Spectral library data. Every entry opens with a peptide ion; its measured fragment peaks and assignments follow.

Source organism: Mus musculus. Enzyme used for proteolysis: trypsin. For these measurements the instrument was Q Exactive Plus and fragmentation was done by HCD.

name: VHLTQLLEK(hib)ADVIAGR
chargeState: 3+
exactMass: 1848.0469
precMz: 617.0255
mz | int | Ion
---: | ---: | ---:
102.05 | 7.5 | imm(E)
110.07 | 11.4 | imm(H)
120.08 | 5.1 | 
152.11 | 21.5 | 
166.06 | 8.8 | 
170.10 | 5.5 | 
170.12 | 100.0 | 
173.48 | 25.9 | 
175.12 | 17.6 | y1
187.14 | 23.3 | 
215.11 | 5.3 | y2-NH3
220.11 | 8.0 | 
232.14 | 13.1 | y2
237.14 | 34.2 | b2
243.13 | 5.6 | internal LE
258.18 | 7.9 | 
286.15 | 14.4 | 
289.16 | 11.3 | 
303.18 | 31.9 | y3
308.16 | 5.3 | 
326.17 | 11.3 | internal EK(hib)-H2O
343.20 | 9.8 | internal LTQ
344.18 | 6.9 | internal EK(hib)
350.22 | 33.2 | b3
399.23 | 5.3 | 
401.21 | 11.3 | internal K(hib)AD
416.26 | 40.3 | y4
433.26 | 6.4 | b4-H2O
438.27 | 23.9 | 
451.27 | 10.0 | b4
468.29 | 6.8 | 
512.24 | 5.0 | 
515.33 | 56.6 | y5
537.34 | 33.0 | 
552.34 | 4.9 | 
561.32 | 12.0 | b5-H2O
579.33 | 34.2 | b5
611.86 | 4.9 | 
630.36 | 73.7 | y6
636.41 | 18.2 | 
664.42 | 7.9 | a6
665.30 | 6.0 | 
675.40 | 6.1 | 
692.41 | 49.4 | b6
701.40 | 72.7 | y7
707.44 | 18.0 | 
762.36 | 36.5 | 
805.50 | 20.8 | b7
806.50 | 24.4 | 
833.39 | 12.0 | 
915.53 | 28.8 | y8
916.54 | 19.6 | 
917.53 | 11.4 | 
934.54 | 28.5 | b8
935.53 | 22.5 | 
951.57 | 8.4 | 
1026.56 | 9.2 | y9-H2O
1033.85 | 5.1 | 
1044.57 | 19.8 | y9
1046.58 | 7.2 | 
1047.52 | 8.8 | 
1119.38 | 5.0 | 
1233.34 | 5.8 | 
1679.22 | 5.1 | 
Estimated probability: 90%